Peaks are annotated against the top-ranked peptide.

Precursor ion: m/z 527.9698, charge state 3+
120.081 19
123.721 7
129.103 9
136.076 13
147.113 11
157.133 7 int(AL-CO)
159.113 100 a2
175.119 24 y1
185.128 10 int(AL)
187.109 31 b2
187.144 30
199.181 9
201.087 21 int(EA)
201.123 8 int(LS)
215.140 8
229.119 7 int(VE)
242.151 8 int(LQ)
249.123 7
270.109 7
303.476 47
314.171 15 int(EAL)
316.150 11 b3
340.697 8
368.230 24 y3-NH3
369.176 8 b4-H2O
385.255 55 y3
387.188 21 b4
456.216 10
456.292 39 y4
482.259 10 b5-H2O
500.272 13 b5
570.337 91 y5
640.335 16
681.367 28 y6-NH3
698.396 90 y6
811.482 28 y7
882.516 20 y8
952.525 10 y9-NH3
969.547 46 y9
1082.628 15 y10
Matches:
- SVEALLSALQNAPLR, 0.99
Modified residues: none | Formula: C69H120N20O22 | Share of listed intensity explained: 79% | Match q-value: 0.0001 | Protein's organism: Drosophila melanogaster | Residues the ladder does not order: S1-V2, P13-L14

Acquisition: Material from Drosophila melanogaster was analysed. The study examines how synthetic foldamers that mimic double-stranded DNA affect the chromatin-bound proteome, with a focus on interference with the origin recognition complex. Drosophila cells were grown with 10 µM foldamer or without foldamer for 48 h, then separated into subcellular fractions for proteomic comparison. Experimental condition: material: cultured cells; medium: Schneider's Drosophila medium; time: 48 h. enzyme=trypsin. Instrument: Q Exactive HF (fragmentation by HCD).